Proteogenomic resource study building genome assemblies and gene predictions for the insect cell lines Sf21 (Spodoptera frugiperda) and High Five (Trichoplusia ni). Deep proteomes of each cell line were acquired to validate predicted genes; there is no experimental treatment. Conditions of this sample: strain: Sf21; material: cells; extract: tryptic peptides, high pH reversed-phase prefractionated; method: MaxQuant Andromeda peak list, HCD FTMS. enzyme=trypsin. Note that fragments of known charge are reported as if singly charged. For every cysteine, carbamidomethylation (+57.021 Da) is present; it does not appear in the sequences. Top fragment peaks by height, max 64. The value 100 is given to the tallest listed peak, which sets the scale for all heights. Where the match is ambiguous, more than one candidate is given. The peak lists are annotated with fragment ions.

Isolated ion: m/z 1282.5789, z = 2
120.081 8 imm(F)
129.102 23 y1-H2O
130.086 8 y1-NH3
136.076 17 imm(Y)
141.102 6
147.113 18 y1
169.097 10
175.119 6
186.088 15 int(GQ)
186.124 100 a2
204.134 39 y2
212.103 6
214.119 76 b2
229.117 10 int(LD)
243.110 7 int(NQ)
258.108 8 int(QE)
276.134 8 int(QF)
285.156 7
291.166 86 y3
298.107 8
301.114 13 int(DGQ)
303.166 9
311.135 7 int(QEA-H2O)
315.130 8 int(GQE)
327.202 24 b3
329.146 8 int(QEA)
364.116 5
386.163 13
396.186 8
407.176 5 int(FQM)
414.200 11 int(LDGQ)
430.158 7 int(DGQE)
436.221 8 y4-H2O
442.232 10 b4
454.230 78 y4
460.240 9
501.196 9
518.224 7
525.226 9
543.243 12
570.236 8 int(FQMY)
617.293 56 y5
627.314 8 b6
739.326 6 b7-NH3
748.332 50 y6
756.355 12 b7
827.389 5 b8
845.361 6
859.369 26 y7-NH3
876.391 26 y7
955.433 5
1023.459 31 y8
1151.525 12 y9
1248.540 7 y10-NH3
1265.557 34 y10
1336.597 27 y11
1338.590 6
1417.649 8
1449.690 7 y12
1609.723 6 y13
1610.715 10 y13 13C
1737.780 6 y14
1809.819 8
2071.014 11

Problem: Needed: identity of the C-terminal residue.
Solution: K = lysine.

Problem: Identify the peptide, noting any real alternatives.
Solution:
#1 NVLDGQEAQCLANQFQMYYSGK, firm, 99%

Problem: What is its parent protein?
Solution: ATP synthase mitochondrial F1 complex assembly factor 1 (LOC118270114, A0A2H1V782, Spodoptera frugiperda), residues 228 to 249.

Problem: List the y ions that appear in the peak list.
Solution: y1, y2, y3, y4, y5, y6, y7, y8, y9, y10, y11, y12, y13 and y14.

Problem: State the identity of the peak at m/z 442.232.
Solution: The identity of the m/z 442.232 peak is b4: the first 4 residues (NVLD), charge 1+.